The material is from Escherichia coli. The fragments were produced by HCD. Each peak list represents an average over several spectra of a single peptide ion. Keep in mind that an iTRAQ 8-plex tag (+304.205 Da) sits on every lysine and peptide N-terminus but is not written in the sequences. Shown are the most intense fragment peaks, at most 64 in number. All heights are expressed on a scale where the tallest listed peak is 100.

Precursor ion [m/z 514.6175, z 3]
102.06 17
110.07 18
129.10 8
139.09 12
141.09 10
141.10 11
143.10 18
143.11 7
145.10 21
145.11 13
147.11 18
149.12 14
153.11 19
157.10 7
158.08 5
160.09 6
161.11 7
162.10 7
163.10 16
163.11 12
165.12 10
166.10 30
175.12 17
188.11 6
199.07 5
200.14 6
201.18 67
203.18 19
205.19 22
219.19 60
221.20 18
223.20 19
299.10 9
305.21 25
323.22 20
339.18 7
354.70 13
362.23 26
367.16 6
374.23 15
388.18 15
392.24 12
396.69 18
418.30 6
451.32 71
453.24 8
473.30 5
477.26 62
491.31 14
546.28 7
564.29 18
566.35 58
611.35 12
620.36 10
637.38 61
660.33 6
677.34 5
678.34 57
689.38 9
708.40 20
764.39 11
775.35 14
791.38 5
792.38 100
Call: GDSNNLADK
Certainty: very strong
Other possibilities: -
Formula: C50[13C]14H108N18[15N]2O23
Share of listed intensity explained: 42%
Cleavages seen: 8 of 8
What each peak is:
102.06 17 n/a
110.07 18 n/a
129.10 8 n/a
139.09 12 n/a
141.09 10 n/a
141.10 11 n/a
143.10 18 n/a
143.11 7 n/a
145.10 21 n/a
145.11 13 n/a
147.11 18 n/a
149.12 14 n/a
153.11 19 n/a
157.10 7 n/a
158.08 5 n/a
160.09 6 n/a
161.11 7 n/a
162.10 7 n/a
163.10 16 n/a
163.11 12 n/a
165.12 10 n/a
166.10 30 n/a
175.12 17 n/a
188.11 6 n/a
199.07 5 n/a
200.14 6 n/a
201.18 67 n/a
203.18 19 n/a
205.19 22 n/a
219.19 60 n/a
221.20 18 n/a
223.20 19 n/a
299.10 9 n/a
305.21 25 intact tag
323.22 20 n/a
339.18 7 n/a
354.70 13 n/a
362.23 26 b1
367.16 6 n/a
374.23 15 n/a
388.18 15 n/a
392.24 12 n/a
396.69 18 n/a
418.30 6 n/a
451.32 71 y1
453.24 8 n/a
473.30 5 n/a
477.26 62 b2
491.31 14 n/a
546.28 7 b3-H2O
564.29 18 b3
566.35 58 y2
611.35 12 n/a
620.36 10 y3-NH3
637.38 61 y3
660.33 6 b4-H2O
677.34 5 n/a
678.34 57 b4
689.38 9 n/a
708.40 20 n/a
764.39 11 a5
775.35 14 b5-NH3
791.38 5 n/a
792.38 100 b5